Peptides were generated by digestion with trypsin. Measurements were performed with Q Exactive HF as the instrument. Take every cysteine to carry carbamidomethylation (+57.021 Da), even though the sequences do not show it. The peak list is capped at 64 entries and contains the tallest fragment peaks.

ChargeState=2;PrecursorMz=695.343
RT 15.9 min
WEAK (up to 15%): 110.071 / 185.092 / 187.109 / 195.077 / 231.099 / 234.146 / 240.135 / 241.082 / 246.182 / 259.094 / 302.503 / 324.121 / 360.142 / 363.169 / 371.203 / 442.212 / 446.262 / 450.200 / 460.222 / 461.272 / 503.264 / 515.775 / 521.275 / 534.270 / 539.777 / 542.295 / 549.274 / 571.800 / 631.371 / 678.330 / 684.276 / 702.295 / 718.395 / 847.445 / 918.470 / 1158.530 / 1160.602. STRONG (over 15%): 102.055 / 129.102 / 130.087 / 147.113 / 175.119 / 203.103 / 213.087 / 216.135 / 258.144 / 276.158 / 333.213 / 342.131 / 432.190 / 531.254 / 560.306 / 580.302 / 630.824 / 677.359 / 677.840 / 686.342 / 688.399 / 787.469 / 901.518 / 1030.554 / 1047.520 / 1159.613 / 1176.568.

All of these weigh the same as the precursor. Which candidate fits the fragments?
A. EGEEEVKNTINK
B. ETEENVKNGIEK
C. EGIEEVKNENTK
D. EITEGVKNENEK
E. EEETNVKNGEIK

B; ETEENVKNGIEK. b and y ions that find a matching peak: 2 for A, 14 for B, 2 for C, 3 for D and 9 for E.

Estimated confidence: 0.90
Marked peaks: 147.113 y1 +K, 276.158 y2 +E, 446.262 y4 +GI, 560.306 y5 +N, 688.399 y6 +K, 787.469 y7 +V, 901.518 y8 +N, 1030.554 y9 +E, 515.775 y9²⁺, 580.302 y10²⁺ +E, 630.824 y11²⁺ +T, 231.099 b2 +ET, 360.142 b3 +E, 702.295 b6 +ENV, 129.102 y1-H2O, 130.087 y1-NH3, 258.144 y2-H2O, 542.295 y5-H2O, 213.087 b2-H2O, 342.131 b3-H2O, 102.055 a1, 203.103 a2, 686.342 prec-H2O²⁺, 241.082 EE-H2O internal, 259.094 EE internal